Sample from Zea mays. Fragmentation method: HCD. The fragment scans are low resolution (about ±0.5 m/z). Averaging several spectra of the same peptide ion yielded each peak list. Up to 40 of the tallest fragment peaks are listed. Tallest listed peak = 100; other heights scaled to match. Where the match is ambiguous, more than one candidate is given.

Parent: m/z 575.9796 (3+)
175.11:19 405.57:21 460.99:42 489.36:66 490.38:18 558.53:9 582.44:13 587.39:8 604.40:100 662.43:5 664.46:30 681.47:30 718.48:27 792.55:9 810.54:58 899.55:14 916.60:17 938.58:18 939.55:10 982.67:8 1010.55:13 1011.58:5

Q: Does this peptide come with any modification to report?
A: None to report.

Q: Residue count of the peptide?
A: Residue count: 15.

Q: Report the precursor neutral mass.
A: Multiplying (m/z − 1.00728) by 3 gives a neutral mass of 1724.917 Da.

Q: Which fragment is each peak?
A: 604.40 is y5, 489.36 is y4, 810.54 is b7, 460.99 is b8-18^2, 664.46 is b6-17 or y12^2, 681.47 is b6, 405.57 is b7^2, 175.11 is y1, 938.58 is b8, 490.38 is y4 isotope, 916.60 is y8, 899.55 is y8-17, 582.44 is b5, 939.55 is b8 isotope, 792.55 is b7-18, 587.39 is y5-17

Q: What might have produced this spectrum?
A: QLRPSVEQALDSNLR
ID confidence: 99%